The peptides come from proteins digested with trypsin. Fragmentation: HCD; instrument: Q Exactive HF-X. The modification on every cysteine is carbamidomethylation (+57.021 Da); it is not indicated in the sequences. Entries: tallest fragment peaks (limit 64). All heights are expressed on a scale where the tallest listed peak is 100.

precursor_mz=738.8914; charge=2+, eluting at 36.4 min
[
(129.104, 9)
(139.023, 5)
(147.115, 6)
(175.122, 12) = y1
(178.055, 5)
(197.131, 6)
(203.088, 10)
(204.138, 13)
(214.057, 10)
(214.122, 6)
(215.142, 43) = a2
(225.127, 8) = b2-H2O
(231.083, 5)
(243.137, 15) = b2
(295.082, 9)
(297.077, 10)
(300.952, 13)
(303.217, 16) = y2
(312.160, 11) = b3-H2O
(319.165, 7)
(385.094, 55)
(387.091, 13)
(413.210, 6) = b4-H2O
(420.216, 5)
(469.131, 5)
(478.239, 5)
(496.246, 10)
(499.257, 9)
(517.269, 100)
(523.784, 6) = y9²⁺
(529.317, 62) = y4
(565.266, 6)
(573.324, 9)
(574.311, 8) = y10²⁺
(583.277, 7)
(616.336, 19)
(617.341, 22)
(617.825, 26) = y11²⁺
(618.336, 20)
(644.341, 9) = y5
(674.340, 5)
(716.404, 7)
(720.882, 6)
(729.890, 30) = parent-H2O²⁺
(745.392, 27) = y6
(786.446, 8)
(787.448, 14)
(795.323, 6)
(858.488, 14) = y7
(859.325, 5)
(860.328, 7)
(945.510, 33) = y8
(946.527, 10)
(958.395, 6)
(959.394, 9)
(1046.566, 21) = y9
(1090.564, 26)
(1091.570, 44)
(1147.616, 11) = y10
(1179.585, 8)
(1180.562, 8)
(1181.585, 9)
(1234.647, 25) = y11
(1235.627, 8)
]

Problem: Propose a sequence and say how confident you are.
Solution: EISTTSLTDPEKR
P(correct): 0.99

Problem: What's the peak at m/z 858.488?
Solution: What appears at m/z 858.488 is y7, namely the last 7 residues (LTDPEKR), charge 1+.

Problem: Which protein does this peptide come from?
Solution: Peptide ABC transporter substrate-binding protein (RAK27_15785, A0AAW9K989, Carnobacterium maltaromaticum), residues 495 to 507.

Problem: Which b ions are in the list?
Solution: b2.